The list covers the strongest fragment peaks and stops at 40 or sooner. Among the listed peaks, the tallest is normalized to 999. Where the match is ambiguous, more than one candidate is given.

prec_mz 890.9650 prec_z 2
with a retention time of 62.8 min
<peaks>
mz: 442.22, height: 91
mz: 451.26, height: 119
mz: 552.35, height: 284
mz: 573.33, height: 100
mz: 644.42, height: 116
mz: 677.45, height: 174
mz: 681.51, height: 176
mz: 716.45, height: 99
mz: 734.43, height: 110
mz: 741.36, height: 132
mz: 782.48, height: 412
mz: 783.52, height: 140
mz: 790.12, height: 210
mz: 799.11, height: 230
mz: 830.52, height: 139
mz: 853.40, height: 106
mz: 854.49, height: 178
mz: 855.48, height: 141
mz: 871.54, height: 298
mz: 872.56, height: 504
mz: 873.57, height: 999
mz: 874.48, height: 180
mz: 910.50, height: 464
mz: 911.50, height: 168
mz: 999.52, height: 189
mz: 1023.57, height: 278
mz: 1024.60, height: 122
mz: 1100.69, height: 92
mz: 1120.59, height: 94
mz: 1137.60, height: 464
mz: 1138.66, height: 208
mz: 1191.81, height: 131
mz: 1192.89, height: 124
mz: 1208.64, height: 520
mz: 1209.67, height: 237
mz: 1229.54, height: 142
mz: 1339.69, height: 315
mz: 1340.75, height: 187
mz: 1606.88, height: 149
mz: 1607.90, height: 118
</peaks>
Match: ALSGLMANLQTETYIR, 0.99
Mass error: -1.9 ppm | Bond coverage: 11 of 15 | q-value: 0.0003 | Neutral mass: 1779.915 Da | Residues the ladder does not order: A1-L2, S3-L5, Y14-I15
Ions assigned:
  1208.64 y10
  910.50 y7
  1137.60 y9
  782.48 y6
  1339.69 y11
  871.54 b9
  552.35 y4
  1023.57 y8
  1209.67 y10 iso1
  799.11 y14++
  790.12 y14-H2O++
  1138.66 y9 iso1
  999.52 b10
  1340.75 y11 iso1
  854.49 b9-NH3
  681.51 y5
  911.50 y7 iso1
  1606.88 b15
  1229.54 b12
  783.52 y6 iso1
  741.36 b8-NH3
  1024.60 y8 iso1
  451.26 y3
  1607.90 b15 iso1
  644.42 b7
  853.40 b9-H2O
  573.33 b6
  1120.59 y9-NH3
  1100.69 b11
  442.22 b5

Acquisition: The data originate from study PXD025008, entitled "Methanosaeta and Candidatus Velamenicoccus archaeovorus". Sample details: run type: fraction series; organism: Methanosaeta and Candidatus Velamenicoccus archaeovorus (enrichment culture); material: cells; medium: methanogenic medium with limonene as carbon source; extract: 10 000 S pellet (10kS cells); fraction: gel slice 10. Digestion protease: trypsin. MS instrument: LTQ Orbitrap Velos | fragmentation: CID. Fragment tolerance: 0.5 m/z.